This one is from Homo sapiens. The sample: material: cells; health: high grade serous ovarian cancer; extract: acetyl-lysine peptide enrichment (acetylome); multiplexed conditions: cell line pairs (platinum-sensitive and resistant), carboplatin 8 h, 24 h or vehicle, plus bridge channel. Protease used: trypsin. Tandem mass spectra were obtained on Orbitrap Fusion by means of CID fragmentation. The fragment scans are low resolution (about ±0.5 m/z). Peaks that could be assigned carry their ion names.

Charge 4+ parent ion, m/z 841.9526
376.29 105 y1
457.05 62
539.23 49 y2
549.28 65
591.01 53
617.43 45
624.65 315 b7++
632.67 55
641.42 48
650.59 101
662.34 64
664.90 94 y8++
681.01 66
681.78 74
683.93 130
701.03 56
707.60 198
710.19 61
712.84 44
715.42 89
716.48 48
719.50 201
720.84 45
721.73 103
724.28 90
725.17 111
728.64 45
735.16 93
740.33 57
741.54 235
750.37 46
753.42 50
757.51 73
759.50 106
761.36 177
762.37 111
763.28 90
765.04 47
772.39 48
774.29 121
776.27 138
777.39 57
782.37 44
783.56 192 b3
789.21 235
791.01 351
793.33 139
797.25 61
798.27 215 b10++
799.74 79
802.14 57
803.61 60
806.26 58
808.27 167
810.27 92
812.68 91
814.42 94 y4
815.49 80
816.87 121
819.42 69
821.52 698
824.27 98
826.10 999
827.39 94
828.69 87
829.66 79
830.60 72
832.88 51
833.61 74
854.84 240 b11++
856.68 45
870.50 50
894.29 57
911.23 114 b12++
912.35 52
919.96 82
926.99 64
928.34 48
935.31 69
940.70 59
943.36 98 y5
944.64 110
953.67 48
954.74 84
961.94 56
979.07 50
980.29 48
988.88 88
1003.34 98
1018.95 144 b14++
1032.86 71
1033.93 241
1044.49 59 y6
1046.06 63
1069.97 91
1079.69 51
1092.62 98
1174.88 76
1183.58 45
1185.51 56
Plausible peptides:
1) [TMT6plex]-K[TMT6plex]PVEGYDISFLITNFHTEQM[Oxidation]YK[TMT6plex] via the M+1 peak, moderate, 65%
2) [TMT6plex]-K[TMT6plex]PVEGYDISFLITN[Deamidated]FHTEQM[Oxidation]YK[TMT6plex], very weak, 5%
Neutral mass: 3363.781 Da (M+1 peak)